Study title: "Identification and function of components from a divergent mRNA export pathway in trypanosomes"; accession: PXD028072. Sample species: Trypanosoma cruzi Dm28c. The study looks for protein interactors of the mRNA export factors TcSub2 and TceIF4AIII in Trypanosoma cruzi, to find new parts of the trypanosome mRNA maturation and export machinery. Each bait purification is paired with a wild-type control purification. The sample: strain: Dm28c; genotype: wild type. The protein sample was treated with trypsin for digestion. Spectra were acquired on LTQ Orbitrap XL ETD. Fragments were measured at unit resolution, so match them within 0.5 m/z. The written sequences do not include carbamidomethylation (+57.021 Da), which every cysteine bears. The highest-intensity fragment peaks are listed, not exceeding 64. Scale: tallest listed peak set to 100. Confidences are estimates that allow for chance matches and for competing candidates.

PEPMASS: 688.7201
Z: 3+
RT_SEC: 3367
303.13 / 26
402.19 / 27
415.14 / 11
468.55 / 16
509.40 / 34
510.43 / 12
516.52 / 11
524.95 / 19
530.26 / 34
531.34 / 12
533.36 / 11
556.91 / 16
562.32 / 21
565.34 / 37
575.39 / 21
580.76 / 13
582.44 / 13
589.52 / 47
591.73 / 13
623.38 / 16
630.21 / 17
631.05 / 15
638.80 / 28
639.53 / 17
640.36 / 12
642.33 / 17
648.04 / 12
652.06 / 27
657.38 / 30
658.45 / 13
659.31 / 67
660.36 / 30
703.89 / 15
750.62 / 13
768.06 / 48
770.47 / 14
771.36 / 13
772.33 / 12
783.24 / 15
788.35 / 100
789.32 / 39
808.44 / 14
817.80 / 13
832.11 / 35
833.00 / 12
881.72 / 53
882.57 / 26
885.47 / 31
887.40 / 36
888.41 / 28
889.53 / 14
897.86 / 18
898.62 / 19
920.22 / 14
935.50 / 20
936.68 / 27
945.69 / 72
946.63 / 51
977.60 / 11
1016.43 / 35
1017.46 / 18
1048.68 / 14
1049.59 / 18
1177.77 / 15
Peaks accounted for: y2 303.13; y3 402.19; y4 530.26; y5 659.31; y6 788.35; y7 887.40; y8 1016.43; y9^2+ 565.34; y16^2+ 920.22; b5 509.40; b9 935.50; b9^2+ 468.55; b10 1048.68; b10^2+ 524.95; b11 1177.77; b11^2+ 589.52; b12^2+ 638.80; b13^2+ 703.89; b14^2+ 768.06; b15^2+ 832.11; b16^2+ 881.72; b17^2+ 945.69; y5-17 642.33; b5 isotope 510.43; y4 isotope 531.34; y5 isotope 660.36; y6 isotope 789.32; y8 isotope 1017.46
Top candidate: KPIAVLQNALEVEEQVQR, 99%
Modifications: none
Elemental formula: C90H154N26O29
Calculated monoisotopic mass: 2063.1375 Da
Share of listed intensity explained: 59%
Bonds covered: 11 of 17
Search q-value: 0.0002
Protein match: Flagellar attachment zone protein 1 conserved domain-containing protein (TCDM_05004, V5AZQ0)
Residues: 906-923
Protein's organism: Trypanosoma cruzi
Order not fixed by the main ion series: K1-P2, I3-V5, L6-A9